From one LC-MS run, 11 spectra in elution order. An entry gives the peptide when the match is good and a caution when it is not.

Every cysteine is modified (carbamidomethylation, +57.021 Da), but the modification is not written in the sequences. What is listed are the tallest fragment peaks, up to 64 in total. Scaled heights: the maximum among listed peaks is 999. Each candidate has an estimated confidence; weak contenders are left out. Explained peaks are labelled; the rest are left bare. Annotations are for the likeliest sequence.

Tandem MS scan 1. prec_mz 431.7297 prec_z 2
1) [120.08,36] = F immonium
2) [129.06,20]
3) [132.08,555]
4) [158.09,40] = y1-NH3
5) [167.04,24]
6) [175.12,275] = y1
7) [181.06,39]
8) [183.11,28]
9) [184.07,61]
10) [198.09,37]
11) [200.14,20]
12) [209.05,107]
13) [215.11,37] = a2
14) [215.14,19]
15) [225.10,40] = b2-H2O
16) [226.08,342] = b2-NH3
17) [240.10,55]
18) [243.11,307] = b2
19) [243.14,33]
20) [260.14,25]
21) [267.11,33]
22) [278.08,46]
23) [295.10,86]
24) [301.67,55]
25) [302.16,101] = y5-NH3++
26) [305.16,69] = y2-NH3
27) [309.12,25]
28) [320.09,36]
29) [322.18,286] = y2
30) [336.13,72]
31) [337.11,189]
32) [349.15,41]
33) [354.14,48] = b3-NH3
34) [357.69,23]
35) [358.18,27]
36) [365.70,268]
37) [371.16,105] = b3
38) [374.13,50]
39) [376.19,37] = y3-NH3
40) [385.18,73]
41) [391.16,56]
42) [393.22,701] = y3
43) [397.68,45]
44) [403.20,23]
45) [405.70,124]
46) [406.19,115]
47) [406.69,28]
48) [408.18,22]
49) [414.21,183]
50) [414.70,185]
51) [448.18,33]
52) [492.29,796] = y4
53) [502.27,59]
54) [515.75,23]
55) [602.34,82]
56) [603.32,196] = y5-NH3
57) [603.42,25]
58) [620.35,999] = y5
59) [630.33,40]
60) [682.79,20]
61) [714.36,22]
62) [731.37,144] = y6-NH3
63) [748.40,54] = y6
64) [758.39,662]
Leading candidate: NQQVAFR
Certainty: near certain, 99%
Runners-up: none
Error: -1.0 ppm
Backbone bonds with an ion: 6 of 6
Stretches of unproven order: none

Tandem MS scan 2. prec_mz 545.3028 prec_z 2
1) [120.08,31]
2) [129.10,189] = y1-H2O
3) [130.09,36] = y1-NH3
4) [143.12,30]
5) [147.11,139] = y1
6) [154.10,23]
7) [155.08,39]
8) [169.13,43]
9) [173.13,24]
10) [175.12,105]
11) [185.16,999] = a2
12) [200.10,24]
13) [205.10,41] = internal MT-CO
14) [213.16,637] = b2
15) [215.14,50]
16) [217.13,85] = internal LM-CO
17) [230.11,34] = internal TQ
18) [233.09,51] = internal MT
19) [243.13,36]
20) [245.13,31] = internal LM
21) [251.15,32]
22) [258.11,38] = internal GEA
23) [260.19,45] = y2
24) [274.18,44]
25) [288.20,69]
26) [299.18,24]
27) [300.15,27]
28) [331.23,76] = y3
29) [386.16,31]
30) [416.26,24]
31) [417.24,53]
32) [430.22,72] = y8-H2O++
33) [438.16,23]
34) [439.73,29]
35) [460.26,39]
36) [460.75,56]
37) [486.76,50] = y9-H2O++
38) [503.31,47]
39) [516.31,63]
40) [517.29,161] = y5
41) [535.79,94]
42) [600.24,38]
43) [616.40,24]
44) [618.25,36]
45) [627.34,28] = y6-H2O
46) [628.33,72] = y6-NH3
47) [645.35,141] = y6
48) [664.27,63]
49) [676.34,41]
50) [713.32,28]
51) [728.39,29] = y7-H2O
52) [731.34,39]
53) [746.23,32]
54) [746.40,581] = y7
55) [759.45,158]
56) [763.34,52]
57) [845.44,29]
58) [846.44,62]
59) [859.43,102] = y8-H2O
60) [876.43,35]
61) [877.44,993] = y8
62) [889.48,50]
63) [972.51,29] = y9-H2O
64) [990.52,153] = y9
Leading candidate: VLMTQGEALK
Certainty: near certain, 99%
Runners-up: none
Error: +1.0 ppm
Backbone bonds with an ion: 8 of 9
Stretches of unproven order: G6-E7

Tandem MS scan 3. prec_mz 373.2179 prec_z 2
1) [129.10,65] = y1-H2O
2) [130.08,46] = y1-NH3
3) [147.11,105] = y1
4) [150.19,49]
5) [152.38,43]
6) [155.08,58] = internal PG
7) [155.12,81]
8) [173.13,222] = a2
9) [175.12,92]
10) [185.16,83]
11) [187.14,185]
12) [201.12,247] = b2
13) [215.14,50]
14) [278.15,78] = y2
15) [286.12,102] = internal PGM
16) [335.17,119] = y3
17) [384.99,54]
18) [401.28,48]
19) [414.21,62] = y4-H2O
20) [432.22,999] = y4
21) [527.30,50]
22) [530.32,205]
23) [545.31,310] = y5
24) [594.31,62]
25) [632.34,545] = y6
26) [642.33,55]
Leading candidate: LSLPGMK
Certainty: near certain, 99%
Runners-up: none
Error: +1.1 ppm
Backbone bonds with an ion: 6 of 6
Stretches of unproven order: none

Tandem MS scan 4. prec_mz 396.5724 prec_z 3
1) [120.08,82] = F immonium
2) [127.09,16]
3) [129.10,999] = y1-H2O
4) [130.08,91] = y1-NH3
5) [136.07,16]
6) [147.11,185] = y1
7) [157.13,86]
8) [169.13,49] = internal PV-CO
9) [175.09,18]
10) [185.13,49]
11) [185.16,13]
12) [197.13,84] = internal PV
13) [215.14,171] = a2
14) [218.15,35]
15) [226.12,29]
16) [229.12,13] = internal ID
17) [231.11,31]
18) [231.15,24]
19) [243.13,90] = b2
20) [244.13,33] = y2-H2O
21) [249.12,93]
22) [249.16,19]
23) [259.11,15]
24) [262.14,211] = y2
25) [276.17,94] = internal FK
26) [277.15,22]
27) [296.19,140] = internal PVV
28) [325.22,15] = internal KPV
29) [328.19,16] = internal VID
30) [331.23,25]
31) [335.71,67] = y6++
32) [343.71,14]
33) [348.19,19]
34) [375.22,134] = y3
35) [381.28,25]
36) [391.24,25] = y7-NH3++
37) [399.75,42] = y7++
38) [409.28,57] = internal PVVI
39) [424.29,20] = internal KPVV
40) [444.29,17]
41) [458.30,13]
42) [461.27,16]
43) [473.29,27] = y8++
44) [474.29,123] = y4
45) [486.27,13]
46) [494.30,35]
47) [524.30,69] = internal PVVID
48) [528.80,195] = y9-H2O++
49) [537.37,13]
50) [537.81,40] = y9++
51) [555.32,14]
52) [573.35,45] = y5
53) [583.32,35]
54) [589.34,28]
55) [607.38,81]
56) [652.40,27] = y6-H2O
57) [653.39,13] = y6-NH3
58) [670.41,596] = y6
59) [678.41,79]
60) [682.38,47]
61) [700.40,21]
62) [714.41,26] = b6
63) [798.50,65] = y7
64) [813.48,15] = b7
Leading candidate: IEFKPVVIDK
Certainty: near certain, 99%
Runners-up: none
Error: -0.7 ppm
Backbone bonds with an ion: 9 of 9
Stretches of unproven order: none

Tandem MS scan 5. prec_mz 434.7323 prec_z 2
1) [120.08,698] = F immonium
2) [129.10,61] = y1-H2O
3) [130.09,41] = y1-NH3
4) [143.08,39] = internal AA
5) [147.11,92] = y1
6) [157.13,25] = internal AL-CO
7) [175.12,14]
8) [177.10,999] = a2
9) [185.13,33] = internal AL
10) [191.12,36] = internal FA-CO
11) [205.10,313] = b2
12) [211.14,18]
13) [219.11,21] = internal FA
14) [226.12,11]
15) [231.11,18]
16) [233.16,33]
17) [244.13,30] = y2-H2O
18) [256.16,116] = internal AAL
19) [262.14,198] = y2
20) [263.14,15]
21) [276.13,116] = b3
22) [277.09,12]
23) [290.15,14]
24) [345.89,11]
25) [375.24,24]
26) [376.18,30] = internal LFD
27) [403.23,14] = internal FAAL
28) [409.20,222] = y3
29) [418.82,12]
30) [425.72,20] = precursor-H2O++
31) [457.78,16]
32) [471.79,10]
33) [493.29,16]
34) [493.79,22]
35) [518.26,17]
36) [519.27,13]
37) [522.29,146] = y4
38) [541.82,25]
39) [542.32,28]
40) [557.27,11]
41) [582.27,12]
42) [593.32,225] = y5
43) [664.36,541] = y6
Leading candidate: GFAALFDK
Certainty: near certain, 99%
Runners-up: none
Error: +1.1 ppm
Backbone bonds with an ion: 6 of 7
Stretches of unproven order: G1-F2

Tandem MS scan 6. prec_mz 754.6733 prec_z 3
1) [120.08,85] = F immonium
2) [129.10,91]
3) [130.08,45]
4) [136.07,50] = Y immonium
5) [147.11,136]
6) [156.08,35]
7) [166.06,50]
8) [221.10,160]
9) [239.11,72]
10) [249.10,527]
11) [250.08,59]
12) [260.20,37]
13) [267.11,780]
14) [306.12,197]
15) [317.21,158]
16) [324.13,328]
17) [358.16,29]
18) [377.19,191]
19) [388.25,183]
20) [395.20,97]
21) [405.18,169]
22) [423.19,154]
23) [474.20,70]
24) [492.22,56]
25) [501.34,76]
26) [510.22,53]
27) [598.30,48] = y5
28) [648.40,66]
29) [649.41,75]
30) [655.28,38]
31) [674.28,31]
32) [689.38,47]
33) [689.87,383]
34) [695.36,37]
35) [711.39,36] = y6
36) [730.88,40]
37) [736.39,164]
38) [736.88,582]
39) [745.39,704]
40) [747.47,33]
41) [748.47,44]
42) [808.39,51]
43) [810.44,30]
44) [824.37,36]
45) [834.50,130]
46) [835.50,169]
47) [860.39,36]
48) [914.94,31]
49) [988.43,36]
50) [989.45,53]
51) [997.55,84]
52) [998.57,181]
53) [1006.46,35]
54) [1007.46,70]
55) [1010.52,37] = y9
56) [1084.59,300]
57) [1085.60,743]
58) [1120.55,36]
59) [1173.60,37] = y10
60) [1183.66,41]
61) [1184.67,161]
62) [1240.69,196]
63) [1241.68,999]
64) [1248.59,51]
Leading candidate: TGEM(ox)TDYQFYEAVIHSQAR
Certainty: toss-up, 60%
Runners-up: none

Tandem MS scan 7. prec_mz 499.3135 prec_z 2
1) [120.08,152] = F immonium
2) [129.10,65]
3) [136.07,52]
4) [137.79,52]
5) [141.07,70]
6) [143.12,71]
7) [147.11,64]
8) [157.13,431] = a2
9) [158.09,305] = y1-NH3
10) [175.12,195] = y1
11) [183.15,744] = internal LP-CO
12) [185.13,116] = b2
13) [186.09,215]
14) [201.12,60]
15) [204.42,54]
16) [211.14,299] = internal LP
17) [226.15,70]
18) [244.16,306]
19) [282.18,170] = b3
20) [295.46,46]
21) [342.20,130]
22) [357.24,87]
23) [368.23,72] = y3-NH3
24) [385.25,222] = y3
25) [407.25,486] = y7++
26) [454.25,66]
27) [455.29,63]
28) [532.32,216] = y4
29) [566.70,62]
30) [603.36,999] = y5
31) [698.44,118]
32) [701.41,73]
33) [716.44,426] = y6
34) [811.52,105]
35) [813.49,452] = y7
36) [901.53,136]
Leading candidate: ALPLAFPLR
Certainty: near certain, 99%
Runners-up: none
Error: +0.4 ppm
Backbone bonds with an ion: 6 of 8
Stretches of unproven order: A1-L2, P7-L8

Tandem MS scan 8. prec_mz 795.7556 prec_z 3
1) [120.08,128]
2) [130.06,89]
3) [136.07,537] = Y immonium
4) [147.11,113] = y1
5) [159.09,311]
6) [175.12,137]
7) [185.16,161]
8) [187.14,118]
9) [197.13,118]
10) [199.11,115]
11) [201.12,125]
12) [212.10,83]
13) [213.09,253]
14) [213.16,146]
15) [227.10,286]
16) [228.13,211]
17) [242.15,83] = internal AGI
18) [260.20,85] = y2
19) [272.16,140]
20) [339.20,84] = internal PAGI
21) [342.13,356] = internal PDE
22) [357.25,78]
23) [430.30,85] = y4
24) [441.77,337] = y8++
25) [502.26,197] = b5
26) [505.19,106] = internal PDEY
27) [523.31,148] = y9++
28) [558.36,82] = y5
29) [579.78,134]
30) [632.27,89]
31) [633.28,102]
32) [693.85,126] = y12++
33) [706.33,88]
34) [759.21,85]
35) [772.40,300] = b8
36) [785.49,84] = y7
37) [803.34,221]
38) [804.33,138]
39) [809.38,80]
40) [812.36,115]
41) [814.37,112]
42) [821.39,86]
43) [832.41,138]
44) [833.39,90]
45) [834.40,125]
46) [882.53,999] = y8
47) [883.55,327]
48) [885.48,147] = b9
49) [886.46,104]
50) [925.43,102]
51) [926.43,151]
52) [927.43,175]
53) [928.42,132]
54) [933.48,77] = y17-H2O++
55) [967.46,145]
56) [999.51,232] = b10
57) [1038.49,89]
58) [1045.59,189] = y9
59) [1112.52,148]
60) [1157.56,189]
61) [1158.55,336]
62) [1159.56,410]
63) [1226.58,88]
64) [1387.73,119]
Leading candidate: YPAGIAAQINPDEYPNIQAVLK
Certainty: very likely, 90%
Runners-up: none
Error: +3.1 ppm
Backbone bonds with an ion: 11 of 21
Stretches of unproven order: Y1-I5, A6-Q8, P11-E13, N16-I17, A19-V20

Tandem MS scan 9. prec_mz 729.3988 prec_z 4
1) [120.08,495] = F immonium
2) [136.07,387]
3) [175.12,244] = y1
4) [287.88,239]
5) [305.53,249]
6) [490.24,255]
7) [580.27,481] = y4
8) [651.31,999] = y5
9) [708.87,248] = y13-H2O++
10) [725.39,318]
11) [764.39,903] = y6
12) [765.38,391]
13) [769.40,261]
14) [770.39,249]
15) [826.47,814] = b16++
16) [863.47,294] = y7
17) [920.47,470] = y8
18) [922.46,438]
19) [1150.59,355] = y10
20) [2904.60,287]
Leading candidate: SIGHHLKPVLIVADNGLTEGVLAEFER
Certainty: very likely, 90%
Runners-up: none
Error: -1.8 ppm
Backbone bonds with an ion: 8 of 26
Stretches of unproven order: S1-G16, T18-E19, E24-E26

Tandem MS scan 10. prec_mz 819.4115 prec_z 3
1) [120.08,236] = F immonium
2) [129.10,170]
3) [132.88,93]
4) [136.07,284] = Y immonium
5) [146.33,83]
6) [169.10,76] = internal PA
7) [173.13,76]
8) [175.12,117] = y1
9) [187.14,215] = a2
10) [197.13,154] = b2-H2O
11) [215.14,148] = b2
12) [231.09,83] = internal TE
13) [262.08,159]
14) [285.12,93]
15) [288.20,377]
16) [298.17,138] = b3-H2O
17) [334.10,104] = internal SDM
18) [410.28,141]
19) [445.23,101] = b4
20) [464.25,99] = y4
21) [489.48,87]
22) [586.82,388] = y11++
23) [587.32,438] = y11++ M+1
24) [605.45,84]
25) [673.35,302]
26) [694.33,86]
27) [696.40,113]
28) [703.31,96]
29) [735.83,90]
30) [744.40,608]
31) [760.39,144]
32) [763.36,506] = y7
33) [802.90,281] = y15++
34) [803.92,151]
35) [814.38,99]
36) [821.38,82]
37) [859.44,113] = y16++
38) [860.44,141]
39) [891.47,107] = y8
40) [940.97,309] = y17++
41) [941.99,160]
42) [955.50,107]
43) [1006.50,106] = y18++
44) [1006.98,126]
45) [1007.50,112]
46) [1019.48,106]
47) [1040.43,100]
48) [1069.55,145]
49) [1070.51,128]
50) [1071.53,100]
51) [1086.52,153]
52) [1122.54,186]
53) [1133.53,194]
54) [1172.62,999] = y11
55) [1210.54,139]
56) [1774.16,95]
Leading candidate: LTTEMYLSDMVPALKPSDAFAR
Certainty: very likely, 90%
Runners-up: none
Error: -0.0 ppm
Backbone bonds with an ion: 10 of 21
Stretches of unproven order: L1-T2, T3-E4, S8-V11, P12-L14, P16-D18, A19-A21

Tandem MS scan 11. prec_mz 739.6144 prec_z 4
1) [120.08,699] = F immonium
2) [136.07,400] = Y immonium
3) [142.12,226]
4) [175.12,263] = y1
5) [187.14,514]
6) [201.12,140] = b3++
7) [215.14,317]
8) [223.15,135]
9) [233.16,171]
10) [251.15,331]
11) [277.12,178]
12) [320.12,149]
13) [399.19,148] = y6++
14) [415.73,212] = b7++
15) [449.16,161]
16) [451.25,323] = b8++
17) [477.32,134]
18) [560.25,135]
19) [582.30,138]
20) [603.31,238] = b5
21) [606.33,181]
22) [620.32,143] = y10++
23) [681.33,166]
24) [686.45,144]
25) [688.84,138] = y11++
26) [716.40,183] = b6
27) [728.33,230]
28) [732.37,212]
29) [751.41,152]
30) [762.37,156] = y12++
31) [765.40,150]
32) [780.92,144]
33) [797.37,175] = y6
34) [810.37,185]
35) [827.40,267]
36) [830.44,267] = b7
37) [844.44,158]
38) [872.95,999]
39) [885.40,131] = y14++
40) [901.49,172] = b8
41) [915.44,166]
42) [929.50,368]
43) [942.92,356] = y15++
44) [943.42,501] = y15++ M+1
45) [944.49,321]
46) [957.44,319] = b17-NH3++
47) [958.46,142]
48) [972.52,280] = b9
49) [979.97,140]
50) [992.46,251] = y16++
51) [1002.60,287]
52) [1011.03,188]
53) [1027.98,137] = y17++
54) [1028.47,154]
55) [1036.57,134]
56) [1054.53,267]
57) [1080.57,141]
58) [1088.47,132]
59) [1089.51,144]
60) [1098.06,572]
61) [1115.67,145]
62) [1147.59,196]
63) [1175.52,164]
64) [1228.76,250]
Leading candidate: RPFTTLNAAVDDMFHTLIDHGHYQR
Certainty: near certain, 99%
Runners-up: none
Error: +1.3 ppm
Backbone bonds with an ion: 13 of 24
Stretches of unproven order: R1-F3, D12-M13, T16-D19, H20-Q24

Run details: The peptides come from proteins digested with trypsin. Spectra were recorded on Orbitrap Exploris 480 using HCD fragmentation.